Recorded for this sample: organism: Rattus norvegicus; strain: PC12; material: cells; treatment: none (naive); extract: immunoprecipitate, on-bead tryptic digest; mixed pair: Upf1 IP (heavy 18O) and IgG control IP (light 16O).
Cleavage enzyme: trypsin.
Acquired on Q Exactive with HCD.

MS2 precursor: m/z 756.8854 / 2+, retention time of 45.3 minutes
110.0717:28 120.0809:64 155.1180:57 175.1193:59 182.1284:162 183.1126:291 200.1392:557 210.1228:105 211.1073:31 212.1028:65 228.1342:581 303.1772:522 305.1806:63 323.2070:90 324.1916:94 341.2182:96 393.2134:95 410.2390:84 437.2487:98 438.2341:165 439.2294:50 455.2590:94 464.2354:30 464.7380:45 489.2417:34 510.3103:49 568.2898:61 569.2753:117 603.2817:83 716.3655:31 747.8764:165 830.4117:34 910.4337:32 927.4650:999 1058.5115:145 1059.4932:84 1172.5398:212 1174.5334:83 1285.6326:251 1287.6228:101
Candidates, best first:
1) QVLNMPNLNADQR, 99%
Mods: none | Chemical formula: C62H105N21O21S | Monoisotopic mass: 1511.7515 Da | Mass error: +3.2 ppm | Backbone bonds with an ion: 10 of 12 | Measured neutral mass: 1511.756 Da | Order taken from the database: Q1-V2, A10-D11
Marked peaks: 927.4650 y8; 228.1342 b2; 200.1392 a2; 303.1772 y2; 1285.6326 y11; 1172.5398 y10; 438.2341 b4-NH3; 747.8764 parent-H2O^2+; 1058.5115 y9; 569.2753 b5-NH3; 210.1228 b2-H2O; 437.2487 b4-H2O; 341.2182 b3; 455.2590 b4; 324.1916 b3-NH3; 323.2070 b3-H2O; 603.2817 y5; 212.1028 int PN; 568.2898 b5-H2O; 175.1193 y1; 439.2294 int PNLN; 489.2417 y4; 830.4117 y7; 910.4337 y8-NH3; 211.1073 b2-NH3; 716.3655 y6; 464.2354 y8^2+